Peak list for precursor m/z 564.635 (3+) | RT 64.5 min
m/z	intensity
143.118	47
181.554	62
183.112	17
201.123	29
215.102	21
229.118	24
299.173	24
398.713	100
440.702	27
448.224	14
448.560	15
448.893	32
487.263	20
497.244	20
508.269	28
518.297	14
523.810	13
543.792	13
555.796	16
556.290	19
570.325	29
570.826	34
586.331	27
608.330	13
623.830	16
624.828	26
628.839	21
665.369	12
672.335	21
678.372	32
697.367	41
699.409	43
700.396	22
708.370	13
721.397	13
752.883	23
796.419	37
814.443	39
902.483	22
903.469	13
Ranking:
  (+57.02)-LQM(+15.99)EAPHIIVGTPGR [30%]
Precursor neutral mass: 1690.883 Da
Fragment assignments: 143.118 (a1), 699.409 (y7), 697.367 (y13^2), 586.331 (y6), 440.702 (b7^2), 299.173 (b2), 752.883 (y14-17^2), 487.263 (y5), 497.244 (b8^2), 523.810 (y10^2), 665.369 (y13-64^2)

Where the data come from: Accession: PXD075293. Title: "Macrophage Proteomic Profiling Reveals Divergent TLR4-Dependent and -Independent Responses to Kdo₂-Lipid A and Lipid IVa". Species of origin: Mus musculus. Sample conditions: strain: immortalized bone-marrow-derived macrophages (iBMDM); material: cells; genotype: AOAH knockout; treatment: Pam3CSK4 priming then transfected Kdo2-lipid A (double stimulation); time: 6 h priming then 24 h transfection. Protease: trypsin. Instrument: LTQ Orbitrap Elite; fragmentation: HCD.